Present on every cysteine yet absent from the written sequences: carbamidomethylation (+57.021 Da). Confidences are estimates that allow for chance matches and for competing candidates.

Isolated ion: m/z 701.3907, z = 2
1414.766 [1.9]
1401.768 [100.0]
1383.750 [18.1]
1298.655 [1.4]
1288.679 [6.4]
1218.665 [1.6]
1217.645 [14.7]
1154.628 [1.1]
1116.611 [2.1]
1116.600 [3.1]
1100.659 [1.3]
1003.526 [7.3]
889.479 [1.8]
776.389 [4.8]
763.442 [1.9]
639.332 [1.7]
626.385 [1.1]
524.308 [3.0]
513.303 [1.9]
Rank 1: LATLNIHDYLTK (99%)
Molecular formula: C64H104N16O19
Monoisotopic mass: 1400.7664 Da
Mass error: +0.3 ppm
Intensity explained: 85%
Backbone bonds with an ion: 9 of 11
Source protein: Anaphase-promoting complex subunit 1 (Anapc1, P53995)
Location: 1188-1199
Order taken from the database: Y9-L10, T11-K12
Annotation: 1401.77 p, 1217.65 y10, 1003.53 y8, 1288.68 y11, 776.39 y6, 1116.60 y9, 524.31 y4, 513.30 b5, 763.44 b7, 889.48 y7, 639.33 y5, 626.39 b6, 1154.63 b10

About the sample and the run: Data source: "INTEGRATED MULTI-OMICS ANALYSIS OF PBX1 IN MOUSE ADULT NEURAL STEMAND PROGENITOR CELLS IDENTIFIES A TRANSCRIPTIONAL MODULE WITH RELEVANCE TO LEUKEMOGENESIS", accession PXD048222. Source organism: Mus musculus. Protein cleavage by trypsin. MS used: timsTOF Pro 2. Peaks come from MaxQuant's processed lists, in which most multiply charged fragments are given as 1+.